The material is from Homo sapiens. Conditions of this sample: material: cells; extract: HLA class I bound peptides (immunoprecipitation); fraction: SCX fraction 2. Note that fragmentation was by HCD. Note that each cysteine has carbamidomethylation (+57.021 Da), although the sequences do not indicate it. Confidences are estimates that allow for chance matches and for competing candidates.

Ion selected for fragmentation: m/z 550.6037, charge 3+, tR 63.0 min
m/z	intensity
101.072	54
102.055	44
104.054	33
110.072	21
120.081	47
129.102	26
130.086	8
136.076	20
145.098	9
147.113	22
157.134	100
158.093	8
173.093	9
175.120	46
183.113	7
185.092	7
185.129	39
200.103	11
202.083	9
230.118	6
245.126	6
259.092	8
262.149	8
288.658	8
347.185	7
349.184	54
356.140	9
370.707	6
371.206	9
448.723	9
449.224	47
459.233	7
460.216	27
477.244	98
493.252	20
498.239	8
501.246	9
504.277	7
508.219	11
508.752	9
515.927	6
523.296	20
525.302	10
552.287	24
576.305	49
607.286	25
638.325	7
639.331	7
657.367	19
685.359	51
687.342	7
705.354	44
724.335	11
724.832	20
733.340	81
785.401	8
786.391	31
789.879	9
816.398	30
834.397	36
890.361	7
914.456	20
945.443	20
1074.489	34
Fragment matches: {"157.134": "a2+", "477.244": "y4+", "733.340": "y12++", "101.072": "imm Q", "349.184": "y3+", "685.359": "b6+", "576.305": "y5+", "175.120": "y1+", "705.354": "y6+", "102.055": "imm E", "185.129": "b2+", "834.397": "y7+", "1074.489": "b9+", "104.054": "imm M", "816.398": "b7+", "460.216": "y4-NH3+", "945.443": "b8+", "724.832": "y12-NH3++", "657.367": "a6+", "724.335": "y12-H2O++", "789.879": "y13++", "259.092": "int(Q[Deamidated]E)", "262.149": "y2+", "158.093": "y1-NH3+", "288.658": "y5++", "687.342": "y6-H2O+", "459.233": "y4-H2O+", "230.118": "y4-H2O++", "245.126": "y2-NH3+"}
Candidate sequences:
1. ALSRQEMQ[Deamidated]EVQSSR	very strong
Modified residues: deamidation on Q8; Formula: C65H112N22O26S; Monoisotopic mass: 1648.7839 Da; Precursor error: +3.3 ppm; Organism: Homo sapiens; Precursor neutral mass: 1648.789 Da